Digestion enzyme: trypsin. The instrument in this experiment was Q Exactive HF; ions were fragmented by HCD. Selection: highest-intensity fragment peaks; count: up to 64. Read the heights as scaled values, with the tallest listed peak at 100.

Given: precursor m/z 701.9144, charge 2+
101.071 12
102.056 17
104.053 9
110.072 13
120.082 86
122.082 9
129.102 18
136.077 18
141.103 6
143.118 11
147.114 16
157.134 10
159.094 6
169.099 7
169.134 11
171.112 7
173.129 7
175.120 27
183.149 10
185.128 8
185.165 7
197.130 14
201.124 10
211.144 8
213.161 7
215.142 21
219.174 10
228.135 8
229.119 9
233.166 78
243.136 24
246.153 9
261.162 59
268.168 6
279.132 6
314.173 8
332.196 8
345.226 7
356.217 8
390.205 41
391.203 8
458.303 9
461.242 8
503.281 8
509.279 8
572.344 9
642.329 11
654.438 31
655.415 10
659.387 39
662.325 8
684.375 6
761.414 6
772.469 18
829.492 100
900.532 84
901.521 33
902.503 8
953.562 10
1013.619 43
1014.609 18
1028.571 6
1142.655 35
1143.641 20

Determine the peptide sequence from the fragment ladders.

The precursor sits at m/z 701.9144 with charge 2+, so the neutral mass is 1401.814 Da.

Series: y; read from: C-terminus; start: water plus a proton (19.018):
y1 175.120: +156.102 = R
y2 246.153: +71.033 = A
y3 345.226: +99.073 = V
y4 458.303: +113.077 = L/I
y5 572.344: +114.041 = N
y6 659.387: +87.043 = S
y7 772.469: +113.082 = L/I
y8 829.492: +57.023 = G
y9 900.532: +71.040 = A
y10 1013.619: +113.087 = L/I
y11 1142.655: +129.036 = E
From: last y ion; to: whole peptide (MH+); difference: 260.17 = a gap that could be F + L/I

Series: b; read from: N-terminus; start: a proton (1.007):
b2 261.162: +260.155 = a gap that could be F + L/I
b3 390.205: +129.043 = E
b4 503.281: +113.076 = L/I

Reading, N- to C-terminus: {260.155}ELAGLSNLVAR (unresolved stretches are given as masses). L is written for L/I.

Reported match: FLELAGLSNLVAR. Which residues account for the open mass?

Gap 260.155 -> FL (260.152)
The whole peptide comes to 1401.798 Da, against 1401.814 measured.

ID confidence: 0.99
Ion assignments:
imm. E 102.056
imm. F 120.082
internal GL-CO 143.118
internal LA-CO 157.134
internal GL 171.112
internal LS-CO 173.129
y1 175.120
internal LA 185.128
internal LV-CO 185.165
internal LS 201.124
internal LV 213.161
internal LE-CO 215.142
internal NL 228.135
a2 233.166
internal LE 243.136
y2 246.153
b2 261.162
internal ELA 314.173
y3 345.226
internal LEL 356.217
b3 390.205
y4 458.303
b4 503.281
y5 572.344
y6 659.387
y7 772.469
y8 829.492
y9 900.532
y10 1013.619
y11 1142.655